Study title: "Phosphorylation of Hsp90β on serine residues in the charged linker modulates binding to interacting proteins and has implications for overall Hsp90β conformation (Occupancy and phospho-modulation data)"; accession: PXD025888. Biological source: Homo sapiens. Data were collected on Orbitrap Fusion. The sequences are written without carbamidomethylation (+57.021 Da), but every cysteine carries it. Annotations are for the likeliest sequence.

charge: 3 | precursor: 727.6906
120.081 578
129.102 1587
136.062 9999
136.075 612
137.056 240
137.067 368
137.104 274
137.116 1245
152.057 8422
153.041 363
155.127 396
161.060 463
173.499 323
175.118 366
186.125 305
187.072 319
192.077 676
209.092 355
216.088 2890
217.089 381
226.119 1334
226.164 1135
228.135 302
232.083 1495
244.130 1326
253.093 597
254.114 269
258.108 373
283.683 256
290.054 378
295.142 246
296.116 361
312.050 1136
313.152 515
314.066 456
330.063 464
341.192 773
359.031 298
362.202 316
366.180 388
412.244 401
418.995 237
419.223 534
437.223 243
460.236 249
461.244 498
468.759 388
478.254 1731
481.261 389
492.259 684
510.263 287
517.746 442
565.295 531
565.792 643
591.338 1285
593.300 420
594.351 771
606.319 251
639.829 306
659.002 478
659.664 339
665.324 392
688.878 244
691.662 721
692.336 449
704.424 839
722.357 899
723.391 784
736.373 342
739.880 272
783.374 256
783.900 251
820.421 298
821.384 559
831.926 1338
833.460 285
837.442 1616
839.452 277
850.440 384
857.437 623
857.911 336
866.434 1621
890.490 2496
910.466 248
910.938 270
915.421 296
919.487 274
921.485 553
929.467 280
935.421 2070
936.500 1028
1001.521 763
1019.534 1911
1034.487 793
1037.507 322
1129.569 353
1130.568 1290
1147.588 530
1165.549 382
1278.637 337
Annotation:
mz,ion
155.127,y1+
226.164,y2+
341.192,y3+
478.254,y4+
591.338,y5+
704.424,y6+
833.460,y7+
890.490,y8+
1019.534,y9+
510.263,y9++
1147.588,y10+
412.244,b3+
692.336,b5+
821.384,b6+
935.421,b7+
1034.487,b8+
517.746,b8++
137.116,y1-H2O+
460.236,y4-H2O+
1001.521,y9-H2O+
1129.569,y10-H2O+
1130.568,y10-NH3+
565.295,y10-H2O++
565.792,y10-NH3++
736.373,y13-H2O++
481.261,b4-H3PO4+
594.351,b5-H3PO4+
723.391,b6-H3PO4+
362.202,b6-H3PO4++
837.442,b7-H3PO4+
419.223,b7-H3PO4++
936.500,b8-H3PO4+
468.759,b8-H3PO4++
929.467,b16-H3PO4++
366.180,internal LHD
437.223,internal LHDA
120.081,F immonium
Peptide: K(+8)QFS(ph)LENVQEGEILHDAK(+8)
How sure: 0.99
Molecular formula: C79[13C]12H146N21[15N]4O34P | Calculated monoisotopic mass: 2180.0486 Da | Precursor mass error: +0.6 ppm | Protein: NEDD4-binding protein 1 (N4BP1, O75113) | Residues: 297-314 | Taxon: Homo sapiens | Measured neutral mass: 2180.050 Da | Residues the ladder does not order: K1-F3, S4-L5